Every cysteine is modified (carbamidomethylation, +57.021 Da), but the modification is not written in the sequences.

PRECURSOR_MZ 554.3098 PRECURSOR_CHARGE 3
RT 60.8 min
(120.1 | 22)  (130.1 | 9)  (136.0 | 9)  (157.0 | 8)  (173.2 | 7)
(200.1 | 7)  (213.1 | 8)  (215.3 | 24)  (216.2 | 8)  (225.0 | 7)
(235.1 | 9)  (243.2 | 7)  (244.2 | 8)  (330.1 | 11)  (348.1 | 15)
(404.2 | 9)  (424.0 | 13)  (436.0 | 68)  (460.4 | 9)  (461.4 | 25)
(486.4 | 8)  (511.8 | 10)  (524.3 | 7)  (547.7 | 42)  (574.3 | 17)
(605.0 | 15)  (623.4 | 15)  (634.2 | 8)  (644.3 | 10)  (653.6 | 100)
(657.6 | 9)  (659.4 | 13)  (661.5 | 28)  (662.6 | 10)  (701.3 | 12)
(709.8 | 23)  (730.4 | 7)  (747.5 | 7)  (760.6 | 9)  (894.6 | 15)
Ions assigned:
m/z 460.4: y4
m/z 894.6: y8
m/z 511.8: y9++
m/z 547.7: y10++
m/z 605.0: y11++
m/z 653.6: y12++
m/z 436.0: y12+++
m/z 709.8: y13++
m/z 243.2: b2
m/z 130.1: y1-NH3
m/z 225.0: b2-H2O
m/z 215.3: a2
m/z 136.0: Y immonium
Ranking:
* EIIPDAKYGDVVLTK: 99%
PTMs: none
Calculated mass: 1659.9083 Da
Mass error: -0.5 ppm
Intensity explained: 52%
Cleavages seen: 7 of 14
Source protein: Small ribosomal subunit protein uS7 (rpsG, A9W4P7)
Protein positions: 11-25
Observed mass: 1659.908 Da
Order not shown by the fragments: E1-I2, Y8-V11, V12-K15

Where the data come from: The material is from Methylorubrum extorquens PA1. Experimental condition: strain: PA1; material: bacterial cells. The digest was prepared with trypsin. How were the spectra acquired? On Orbitrap Fusion, using HCD. Fragment masses are of low resolution, good to about 0.5 m/z.